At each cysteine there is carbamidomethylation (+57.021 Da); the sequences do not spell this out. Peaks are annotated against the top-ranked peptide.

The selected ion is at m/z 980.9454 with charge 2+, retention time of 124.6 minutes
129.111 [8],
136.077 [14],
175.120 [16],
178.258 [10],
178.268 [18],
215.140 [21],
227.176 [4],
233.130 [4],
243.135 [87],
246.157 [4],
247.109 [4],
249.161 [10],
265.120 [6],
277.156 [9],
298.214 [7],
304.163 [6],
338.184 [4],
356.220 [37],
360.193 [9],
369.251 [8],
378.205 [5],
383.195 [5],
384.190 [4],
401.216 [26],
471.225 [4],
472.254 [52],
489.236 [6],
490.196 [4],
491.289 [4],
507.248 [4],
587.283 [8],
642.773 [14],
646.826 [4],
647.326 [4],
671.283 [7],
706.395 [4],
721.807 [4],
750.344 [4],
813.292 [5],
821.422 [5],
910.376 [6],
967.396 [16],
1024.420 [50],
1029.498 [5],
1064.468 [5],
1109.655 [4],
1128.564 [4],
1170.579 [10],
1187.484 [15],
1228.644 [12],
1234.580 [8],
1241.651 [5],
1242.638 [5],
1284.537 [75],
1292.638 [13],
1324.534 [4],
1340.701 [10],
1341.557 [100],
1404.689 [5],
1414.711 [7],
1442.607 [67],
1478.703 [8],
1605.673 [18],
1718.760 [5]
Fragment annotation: immonium Y = 136.08, y1 = 175.12, a2 = 215.14, b2 = 243.14, internal YT-18 = 247.11, internal LY-28 = 249.16, internal YT = 265.12, internal LY = 277.16, y2 = 304.16, b3 = 356.22, internal LYT-18 = 360.19, internal LYT = 378.21, y3-17 = 384.19, y3 = 401.22, y4 = 472.25, internal ELYT = 507.25, y5 = 587.28, y11(2+) = 642.77, y12(2+) = 671.28, y13(2+) = 721.81, y6 = 750.34, y7 = 910.38, y8 = 967.40, y9 = 1024.42, y10 = 1187.48, y11 = 1284.54, y12-17 = 1324.53, y12 = 1341.56, y13 = 1442.61, y14 = 1605.67, y15 = 1718.76
Peptide call: IELYTGPYGGCYDAPER
How sure: confident, 99%
Other contenders: none
Modifications: only the fixed ones; Monoisotopic mass: 1959.8673 Da; Explained intensity: 77%; Cleavages seen: 15 of 16; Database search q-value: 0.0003; Species: Rhizobium etli; Residues whose order the peaks leave open: I1-E2

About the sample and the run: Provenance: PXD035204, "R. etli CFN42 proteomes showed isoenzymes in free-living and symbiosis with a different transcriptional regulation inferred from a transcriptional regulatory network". Organism of origin: Rhizobium etli CFN 42. Sample conditions: strain: CFN42; material: bacteroids from root nodules; setting: symbiosis with Phaseolus vulgaris; time: 18 days post-inoculation. The sample was digested using trypsin. The instrument in this experiment was LTQ; ions were fragmented by HCD.